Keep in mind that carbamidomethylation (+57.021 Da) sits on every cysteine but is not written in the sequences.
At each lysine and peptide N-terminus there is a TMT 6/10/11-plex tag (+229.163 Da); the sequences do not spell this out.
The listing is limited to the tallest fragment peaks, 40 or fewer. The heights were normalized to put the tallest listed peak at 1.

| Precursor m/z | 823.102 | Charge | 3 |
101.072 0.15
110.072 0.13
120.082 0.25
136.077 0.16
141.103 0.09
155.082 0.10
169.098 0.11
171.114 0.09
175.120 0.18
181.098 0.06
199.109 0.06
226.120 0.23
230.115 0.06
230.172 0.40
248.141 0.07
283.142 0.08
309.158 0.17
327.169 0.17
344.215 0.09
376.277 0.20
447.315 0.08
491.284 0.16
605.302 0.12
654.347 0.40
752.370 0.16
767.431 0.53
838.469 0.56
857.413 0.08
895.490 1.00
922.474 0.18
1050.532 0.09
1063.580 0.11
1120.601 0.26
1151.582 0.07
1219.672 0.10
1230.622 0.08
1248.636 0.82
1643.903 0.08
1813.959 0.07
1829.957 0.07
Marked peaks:
m/z 101.072: immonium Q
m/z 120.082: immonium F
m/z 136.077: immonium Y
m/z 141.103: internal PA-CO
m/z 155.082: internal GP
m/z 169.098: internal PA
m/z 171.114: internal VA
m/z 175.120: y1
m/z 181.098: internal PT-H2O
m/z 199.109: internal PT
m/z 226.120: internal AGP
m/z 230.115: internal TQ
m/z 230.172: whole tag
m/z 283.142: internal GPAG
m/z 309.158: internal PTQ-H2O
m/z 327.169: internal PTQ
m/z 344.215: b1
m/z 491.284: b2
m/z 605.302: y5
m/z 654.347: b3
m/z 752.370: y6
m/z 767.431: b4
m/z 838.469: b5
m/z 895.490: b6
m/z 922.474: y8
m/z 1050.532: y9
m/z 1063.580: b8
m/z 1120.601: b9
m/z 1151.582: y10
m/z 1219.672: b10
m/z 1230.622: y11-H2O
m/z 1248.636: y11
m/z 1813.959: y18
Rank 1: NFYLAGPAGVPTQVAFSQNTR, 0.99
PTMs: only the fixed ones
Molecular formula: C109[13C]4H172N29[15N]O32
Calculated mass: 2466.2858 Da
Bond coverage: 15 of 20

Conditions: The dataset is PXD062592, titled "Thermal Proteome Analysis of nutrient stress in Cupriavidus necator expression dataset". The sample was taken from Cupriavidus necator H16. Conditions of this sample: strain: H16; material: cells. Digestion: trypsin. Note that the instrument was Q Exactive. These are deconvoluted peaks, so an ion of higher charge, the precursor included, can appear at its 1+ m/z.